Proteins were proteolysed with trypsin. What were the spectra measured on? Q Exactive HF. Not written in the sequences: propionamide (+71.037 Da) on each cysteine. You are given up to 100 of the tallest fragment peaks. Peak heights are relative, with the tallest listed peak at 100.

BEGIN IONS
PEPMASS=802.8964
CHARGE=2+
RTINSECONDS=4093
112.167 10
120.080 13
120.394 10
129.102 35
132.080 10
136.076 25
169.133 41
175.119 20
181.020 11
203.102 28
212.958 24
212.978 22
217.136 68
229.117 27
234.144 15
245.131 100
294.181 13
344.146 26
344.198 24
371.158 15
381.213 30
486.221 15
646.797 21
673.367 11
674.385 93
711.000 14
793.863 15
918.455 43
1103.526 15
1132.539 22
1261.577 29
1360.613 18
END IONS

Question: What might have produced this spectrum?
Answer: IMVEDVDEPPVFSK
Estimated confidence: near certain
Alternative assignments: none found

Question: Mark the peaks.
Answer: 120.080 [immonium F] | 129.102 [y1-H2O] | 217.136 [a2] | 229.117 [internal VE] | 234.144 [y2] | 245.131 [b2] | 294.181 [internal PPV] | 344.146 [internal VED] | 344.198 [b3] | 381.213 [y3] | 674.385 [y6] | 918.455 [y8] | 1132.539 [y10] | 1261.577 [y11]

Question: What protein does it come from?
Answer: Cadherin-6 (CDH6, Q3SWX5), residues 372 to 385.

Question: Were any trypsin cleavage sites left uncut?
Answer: Zero.

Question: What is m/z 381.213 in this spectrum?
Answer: Peak m/z 381.213 -> y3: the last 3 residues (FSK), charge 1+.

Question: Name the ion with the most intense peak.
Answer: Assignment for m/z 245.131: b2, i.e. the first 2 residues (IM), charge 1+.